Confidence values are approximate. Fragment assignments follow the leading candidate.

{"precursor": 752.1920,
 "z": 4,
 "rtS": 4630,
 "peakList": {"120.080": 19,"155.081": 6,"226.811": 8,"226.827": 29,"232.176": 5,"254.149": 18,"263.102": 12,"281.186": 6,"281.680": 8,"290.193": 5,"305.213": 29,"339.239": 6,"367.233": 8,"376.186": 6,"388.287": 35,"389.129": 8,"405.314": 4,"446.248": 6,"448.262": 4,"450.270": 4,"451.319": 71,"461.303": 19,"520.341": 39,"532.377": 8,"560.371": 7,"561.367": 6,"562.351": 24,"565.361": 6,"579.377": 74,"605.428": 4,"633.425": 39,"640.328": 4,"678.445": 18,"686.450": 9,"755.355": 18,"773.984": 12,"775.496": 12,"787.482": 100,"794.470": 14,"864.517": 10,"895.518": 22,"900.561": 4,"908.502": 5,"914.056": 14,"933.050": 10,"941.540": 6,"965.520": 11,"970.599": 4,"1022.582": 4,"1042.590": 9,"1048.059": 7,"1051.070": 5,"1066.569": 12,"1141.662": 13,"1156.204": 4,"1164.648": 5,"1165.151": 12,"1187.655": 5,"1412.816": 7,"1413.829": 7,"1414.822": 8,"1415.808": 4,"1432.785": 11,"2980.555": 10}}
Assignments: immonium F 120.08, internal PG 155.08, internal PGV 254.15, internal FD 263.10, y(2)-NH3²⁺ 281.68, y(2)²⁺ 290.19, cleaved tag 305.21, internal PGVI 367.23, internal IFD 376.19, internal TGDD 389.13, b(5)²⁺ 448.26, y(1) 451.32, b(2) 520.34, internal VK(tmtpro) 532.38, y(2)-H2O 561.37, y(2)-NH3 562.35, y(2) 579.38, a(3) 605.43, b(3) 633.43, y(3) 678.45, internal VK(tmtpro)PG 686.45, b(8)²⁺ 787.48, internal DFVK(tmtpro) 794.47, b(10)²⁺ 864.52, b(5) 895.52, y(5) 908.50, b(11)²⁺ 914.06, y(12)²⁺ 933.05, y(6) 965.52, b(12)²⁺ 970.60, b(6) 1042.59, y(7) 1066.57, b(7) 1141.66, b(16)²⁺ 1164.65, b(16)²⁺ 13C 1165.15, y(11) 1432.79
Peptide: SK(tmtpro)IFDFVK(tmtpro)PGVITGDDVQK(tmtpro)
Match confidence: 0.99
Formula: C120[13C]21H228N26[15N]6O38
Error: -1.0 ppm
Backbone bonds with an ion: 14 of 18
Neutral mass: 3004.739 Da

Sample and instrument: The enzyme used for digestion was trypsin. Acquisition instrument: Orbitrap Fusion Lumos.